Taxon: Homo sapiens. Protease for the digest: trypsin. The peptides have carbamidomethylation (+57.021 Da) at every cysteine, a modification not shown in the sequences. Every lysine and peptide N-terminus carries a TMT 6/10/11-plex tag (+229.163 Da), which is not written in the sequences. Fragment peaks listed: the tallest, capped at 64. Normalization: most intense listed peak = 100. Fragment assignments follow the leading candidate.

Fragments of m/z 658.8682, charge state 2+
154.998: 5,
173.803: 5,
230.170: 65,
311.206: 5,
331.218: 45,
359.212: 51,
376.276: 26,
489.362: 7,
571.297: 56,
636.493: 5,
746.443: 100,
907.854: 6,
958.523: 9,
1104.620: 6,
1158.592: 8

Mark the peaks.
whole tag: 230.170
a1: 331.218
b1: 359.212
y1: 376.276
y2: 489.362
b3: 571.297
y4: 746.443
y6: 958.523

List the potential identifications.
EPDPCLK
Probability correct: 0.95
Alternatives: none found

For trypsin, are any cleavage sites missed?
No site was missed.

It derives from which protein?
Serpin B12 (SERPINB12, Q96P63), residues 70 to 76.